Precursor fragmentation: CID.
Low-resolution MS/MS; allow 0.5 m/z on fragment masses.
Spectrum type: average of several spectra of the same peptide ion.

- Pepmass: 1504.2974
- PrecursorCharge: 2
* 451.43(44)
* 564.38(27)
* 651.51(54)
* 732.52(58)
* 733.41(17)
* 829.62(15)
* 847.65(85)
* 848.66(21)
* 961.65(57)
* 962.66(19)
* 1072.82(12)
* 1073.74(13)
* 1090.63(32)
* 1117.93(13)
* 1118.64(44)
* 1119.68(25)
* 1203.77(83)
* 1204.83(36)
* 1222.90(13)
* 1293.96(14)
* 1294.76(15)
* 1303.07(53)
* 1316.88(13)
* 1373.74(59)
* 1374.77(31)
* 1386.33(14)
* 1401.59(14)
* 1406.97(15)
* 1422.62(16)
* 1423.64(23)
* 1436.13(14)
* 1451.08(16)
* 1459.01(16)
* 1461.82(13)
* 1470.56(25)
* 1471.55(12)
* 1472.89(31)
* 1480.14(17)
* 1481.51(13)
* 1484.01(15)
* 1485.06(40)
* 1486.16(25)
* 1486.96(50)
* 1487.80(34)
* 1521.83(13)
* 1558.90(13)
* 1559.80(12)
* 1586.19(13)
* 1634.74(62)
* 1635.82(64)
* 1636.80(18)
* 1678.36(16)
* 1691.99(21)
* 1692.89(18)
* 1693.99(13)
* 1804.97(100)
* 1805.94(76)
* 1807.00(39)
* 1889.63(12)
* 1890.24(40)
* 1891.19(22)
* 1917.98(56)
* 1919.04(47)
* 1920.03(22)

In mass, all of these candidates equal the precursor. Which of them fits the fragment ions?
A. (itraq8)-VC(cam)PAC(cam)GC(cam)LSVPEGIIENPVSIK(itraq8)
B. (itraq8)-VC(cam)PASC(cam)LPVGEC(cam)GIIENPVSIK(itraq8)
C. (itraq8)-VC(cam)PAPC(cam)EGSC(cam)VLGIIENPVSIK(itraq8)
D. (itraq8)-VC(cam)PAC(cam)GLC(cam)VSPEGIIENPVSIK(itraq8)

C = (itraq8)-VC(cam)PAPC(cam)EGSC(cam)VLGIIENPVSIK(itraq8). Count of matched b and y ions: 16 for A, 16 for B, 23 for C and 16 for D.

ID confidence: secure, 99%
Peaks accounted for: 451.43 [y1], 564.38 [b2 or y2], 651.51 [y3], 732.52 [b4], 733.41 [b4 isotope], 829.62 [b5 or y5-H2O], 847.65 [y5], 848.66 [y5 isotope], 961.65 [y6], 962.66 [y6 isotope], 1072.82 [y7-H2O], 1073.74 [y7-NH3], 1090.63 [y7], 1118.64 [b7], 1119.68 [b7 isotope], 1203.77 [y8], 1204.83 [y8 isotope], 1222.90 [y20++], 1303.07 [y21++], 1316.88 [y9], 1373.74 [y10], 1374.77 [y10 isotope], 1422.62 [b10], 1486.96 [y11], 1487.80 [y11 isotope], 1521.83 [b11], 1586.19 [y12], 1634.74 [b12], 1635.82 [b12 isotope], 1691.99 [b13], 1692.89 [b13 isotope], 1804.97 [b14], 1805.94 [b14 isotope], 1890.24 [y15], 1891.19 [y15 isotope], 1917.98 [b15], 1919.04 [b15 isotope]